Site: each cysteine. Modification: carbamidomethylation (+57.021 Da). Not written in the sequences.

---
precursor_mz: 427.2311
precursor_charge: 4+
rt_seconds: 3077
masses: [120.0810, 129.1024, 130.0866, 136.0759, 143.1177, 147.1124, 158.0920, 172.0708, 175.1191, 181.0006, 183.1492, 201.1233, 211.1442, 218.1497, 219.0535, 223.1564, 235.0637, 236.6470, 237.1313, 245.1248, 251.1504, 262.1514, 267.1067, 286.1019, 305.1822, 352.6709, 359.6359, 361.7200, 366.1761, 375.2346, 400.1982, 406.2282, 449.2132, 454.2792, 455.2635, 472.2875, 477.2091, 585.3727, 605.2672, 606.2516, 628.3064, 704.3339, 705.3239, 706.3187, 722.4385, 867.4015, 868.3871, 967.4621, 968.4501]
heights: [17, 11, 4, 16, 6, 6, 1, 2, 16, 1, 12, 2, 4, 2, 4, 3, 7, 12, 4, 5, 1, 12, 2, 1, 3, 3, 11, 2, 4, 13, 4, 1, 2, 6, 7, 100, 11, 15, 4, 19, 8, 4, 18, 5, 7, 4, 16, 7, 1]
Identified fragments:
m/z 175.1191: y1 +R
m/z 262.1514: y2 +S
m/z 375.2346: y3 +I
m/z 472.2875: y4 +P
m/z 236.6470: y4++
m/z 585.3727: y5 +L
m/z 722.4385: y6 +H
m/z 361.7200: y6++
m/z 158.0920: y1-NH3
m/z 245.1248: y2-NH3
m/z 454.2792: y4-H2O
m/z 455.2635: y4-NH3
m/z 477.2091: b4-NH3
m/z 605.2672: b5-H2O
m/z 606.2516: b5-NH3
m/z 704.3339: b6-H2O
m/z 705.3239: b6-NH3
m/z 352.6709: b6-H2O++
m/z 867.4015: b7-H2O
m/z 868.3871: b7-NH3
m/z 967.4621: b8-NH3
m/z 183.1492: int(LP-CO)
m/z 201.1233: int(IS)
m/z 211.1442: int(LP)
m/z 223.1564: int(HL-CO)
m/z 251.1504: int(HL)
m/z 267.1067: int(HE)
m/z 366.1761: int(EVH)
m/z 400.1982: int(YVH)
m/z 136.0759: imm. Y
Suggested sequence: QEVHEVYVHLPISR
Confidence: 90%
Modifications: none
Molecular formula: C77H120N22O22
Cleavages seen: 6 of 13
Precursor neutral mass: 1704.895 Da
Order not shown by the fragments: Q1-V8

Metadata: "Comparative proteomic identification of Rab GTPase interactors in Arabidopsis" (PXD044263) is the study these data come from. Species of origin: Arabidopsis thaliana. Experimental condition: strain: Col-0; material: roots; treatment: naphthyl acetic acid; dose: 5 µM; time: 3 days after treatment (17 days growth); medium: 0.3x Murashige and Skoog, 1% sucrose, liquid; extract: anti-GFP co-immunoprecipitation of crosslinked microsomes. Enzyme used for proteolysis: trypsin. The mass spectrometer used for acquisition was Q Exactive.